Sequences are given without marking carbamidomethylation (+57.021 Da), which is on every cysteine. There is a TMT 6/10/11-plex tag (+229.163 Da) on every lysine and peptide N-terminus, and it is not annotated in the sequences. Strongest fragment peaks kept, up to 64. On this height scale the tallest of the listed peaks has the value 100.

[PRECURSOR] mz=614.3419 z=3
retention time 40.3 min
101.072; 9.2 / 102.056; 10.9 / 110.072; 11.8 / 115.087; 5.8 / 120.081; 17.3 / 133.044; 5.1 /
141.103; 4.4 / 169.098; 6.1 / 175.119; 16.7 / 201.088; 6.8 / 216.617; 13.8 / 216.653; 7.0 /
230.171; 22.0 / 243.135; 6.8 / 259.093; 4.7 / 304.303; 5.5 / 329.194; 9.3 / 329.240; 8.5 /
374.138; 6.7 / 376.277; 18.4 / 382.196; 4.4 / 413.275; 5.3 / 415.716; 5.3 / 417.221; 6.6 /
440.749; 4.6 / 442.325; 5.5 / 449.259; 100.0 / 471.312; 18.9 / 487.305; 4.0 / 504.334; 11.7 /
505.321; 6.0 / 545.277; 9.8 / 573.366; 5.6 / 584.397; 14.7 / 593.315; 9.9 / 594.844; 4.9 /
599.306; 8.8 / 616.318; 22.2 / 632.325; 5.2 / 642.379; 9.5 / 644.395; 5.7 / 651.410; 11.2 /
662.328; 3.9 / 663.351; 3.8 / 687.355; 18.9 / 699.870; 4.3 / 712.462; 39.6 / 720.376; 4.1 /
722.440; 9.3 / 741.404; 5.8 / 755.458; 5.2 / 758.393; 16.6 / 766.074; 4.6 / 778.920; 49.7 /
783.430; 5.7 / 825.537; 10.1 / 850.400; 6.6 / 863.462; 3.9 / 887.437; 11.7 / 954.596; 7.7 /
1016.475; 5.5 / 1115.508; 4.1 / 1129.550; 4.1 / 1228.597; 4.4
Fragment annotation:
| m/z | ion |
|---|---|
| 175.119 | y1 |
| 417.221 | y3 |
| 545.277 | y4 |
| 616.318 | y5 |
| 687.355 | y6 |
| 758.393 | y7 |
| 887.437 | y8 |
| 1016.475 | y9 |
| 1129.550 | y10 |
| 471.312 | b2 |
| 584.397 | b3 |
| 712.462 | b4 |
| 825.537 | b5 |
| 954.596 | b6 |
| 101.072 | imm. Q |
| 102.056 | imm. E |
| 230.171 | whole tag |
Top candidate: LQLQLEEAAAQNQR (99%)
Modifications: only the fixed ones
Molecular formula: C75[13C]4H134N23[15N]O26
Calculated mass: 1840.0006 Da
Precursor mass error: +1.8 ppm
Share of listed intensity explained: 35%
Cleavages seen: 11 of 13
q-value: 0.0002
Measured neutral mass: 1840.004 Da
Stretches of unproven order: L1-Q2, N12-Q13

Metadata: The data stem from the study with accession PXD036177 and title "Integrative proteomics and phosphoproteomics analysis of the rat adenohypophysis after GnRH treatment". Material from Rattus norvegicus was analysed. The study asks how gonadotropin-releasing hormone (GnRH) stimulation changes protein abundance and protein phosphorylation in the rat adenohypophysis, in relation to FSH synthesis and secretion. Male rats received a GnRH analog (gonadorelin) or served as negative controls, three pooled replicates per group. Samples were TMT-labelled, combined, fractionated by high-pH HPLC and analysed for the proteome and an IMAC-enriched phosphoproteome. Recorded for this sample: material: adenohypophysis; multiplexed conditions: negative control and GnRH (gonadorelin) treated. Protein cleavage by trypsin. Tandem mass spectra were obtained on Q Exactive HF by means of HCD fragmentation.